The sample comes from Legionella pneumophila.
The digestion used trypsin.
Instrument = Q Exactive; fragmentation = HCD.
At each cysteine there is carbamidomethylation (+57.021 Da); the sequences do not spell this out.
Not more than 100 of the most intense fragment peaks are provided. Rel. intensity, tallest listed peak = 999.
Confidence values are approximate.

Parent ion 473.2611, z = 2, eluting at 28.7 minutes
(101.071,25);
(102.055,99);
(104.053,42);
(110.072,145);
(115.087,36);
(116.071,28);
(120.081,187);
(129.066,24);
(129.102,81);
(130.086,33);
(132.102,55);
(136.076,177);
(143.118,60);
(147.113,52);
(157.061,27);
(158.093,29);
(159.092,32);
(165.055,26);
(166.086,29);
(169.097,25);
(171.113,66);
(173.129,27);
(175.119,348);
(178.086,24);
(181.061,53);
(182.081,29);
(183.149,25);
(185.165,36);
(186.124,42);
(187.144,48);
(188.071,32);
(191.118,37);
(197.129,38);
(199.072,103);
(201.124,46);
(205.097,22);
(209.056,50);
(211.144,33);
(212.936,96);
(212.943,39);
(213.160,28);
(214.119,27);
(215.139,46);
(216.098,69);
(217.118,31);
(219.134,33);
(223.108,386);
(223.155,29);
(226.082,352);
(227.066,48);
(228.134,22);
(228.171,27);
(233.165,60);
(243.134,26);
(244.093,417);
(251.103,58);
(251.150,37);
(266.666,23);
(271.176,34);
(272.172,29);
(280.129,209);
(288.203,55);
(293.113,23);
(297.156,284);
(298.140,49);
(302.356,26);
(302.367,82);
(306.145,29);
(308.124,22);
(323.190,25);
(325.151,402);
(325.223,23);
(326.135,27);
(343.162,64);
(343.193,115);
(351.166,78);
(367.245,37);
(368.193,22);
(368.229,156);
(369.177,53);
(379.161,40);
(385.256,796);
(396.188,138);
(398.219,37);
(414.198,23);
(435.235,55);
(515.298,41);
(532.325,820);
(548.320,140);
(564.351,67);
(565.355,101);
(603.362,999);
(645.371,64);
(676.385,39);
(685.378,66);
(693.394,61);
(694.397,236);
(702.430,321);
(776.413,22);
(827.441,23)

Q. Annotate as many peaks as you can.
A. 175.12 [y1+] | 288.20 [y2+] | 385.26 [y3+] | 532.33 [y4+] | 266.67 [y4++] | 603.36 [y5+] | 702.43 [y6+] | 244.09 [b2+] | 343.16 [b3+] | 414.20 [b4+] | 158.09 [y1-NH3+] | 271.18 [y2-NH3+] | 367.25 [y3-H2O+] | 368.23 [y3-NH3+] | 515.30 [y4-NH3+] | 226.08 [b2-H2O+] | 227.07 [b2-NH3+] | 325.15 [b3-H2O+] | 326.14 [b3-NH3+] | 396.19 [b4-H2O+] | 102.06 [a1+] | 216.10 [a2+] | 143.12 [internal VA-CO] | 171.11 [internal VA] | 183.15 [internal PL-CO] | 186.12 [internal NV-CO] | 211.14 [internal PL] | 214.12 [internal NV] | 120.08 [imm F]

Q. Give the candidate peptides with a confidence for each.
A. {"ENVAFPLR": "99%"}

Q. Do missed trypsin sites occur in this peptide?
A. Missed sites: 0.

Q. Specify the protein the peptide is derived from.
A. ABC transporter ATP-binding protein (JBJ86_11145, A0AAN5T257), residues 101 to 108; the same sequence is also encoded elsewhere (other genes: 3).

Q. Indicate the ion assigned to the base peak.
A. m/z 603.362 is due to y5+, that is, the last 5 residues (AFPLR), charge 1+.